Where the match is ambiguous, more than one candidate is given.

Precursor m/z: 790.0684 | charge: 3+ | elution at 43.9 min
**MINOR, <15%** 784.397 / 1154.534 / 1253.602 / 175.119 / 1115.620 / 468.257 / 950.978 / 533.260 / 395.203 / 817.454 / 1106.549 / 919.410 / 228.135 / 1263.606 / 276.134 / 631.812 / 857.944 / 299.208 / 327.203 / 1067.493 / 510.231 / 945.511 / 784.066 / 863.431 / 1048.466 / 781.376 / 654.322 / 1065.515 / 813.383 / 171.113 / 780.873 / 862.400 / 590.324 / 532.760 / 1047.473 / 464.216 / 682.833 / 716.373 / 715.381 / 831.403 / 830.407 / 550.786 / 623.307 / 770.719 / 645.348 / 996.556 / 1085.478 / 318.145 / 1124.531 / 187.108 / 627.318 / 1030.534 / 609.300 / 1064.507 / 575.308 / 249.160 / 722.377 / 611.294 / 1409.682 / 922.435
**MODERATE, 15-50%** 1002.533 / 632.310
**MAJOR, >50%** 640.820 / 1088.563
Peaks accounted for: 175.12 (y_1), 468.26 (b_4), 631.81 (b_13-H2O++), 632.31 (b_13-NH3++), 640.82 (b_13++), 645.35 (y_6), 654.32 (b_6), 784.07 (precursor-H2O+++), 784.40 (precursor-NH3+++), 857.94 (y_17++), 950.98 (y_19++), 1088.56 (y_10), 1106.55 (y_22++), 1263.61 (b_13-NH3)
Peptide candidates:
1. RPVDADRAAAAADPQAFWAAAAR	very likely
Mods: none; Chemical formula: C103H158N34O31; Intensity explained: 51%; Bonds covered: 6 of 22; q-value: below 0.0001; Source protein: Acetate--CoA ligase (acs, Q0RDF8); Location: 64-86; Taxon: Frankia alni; Precursor neutral mass: 2367.183 Da

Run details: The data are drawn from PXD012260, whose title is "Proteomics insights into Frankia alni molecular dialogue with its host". The sample was sourced from Frankia alni ACN14a. Proteins briefly run into SDS-PAGE, excised as a single band, trypsin-digested; peptides analysed by nanoLC-MS/MS on a Q Exactive HF. Recorded for this sample: strain: ACN14a. Cleaved with trypsin.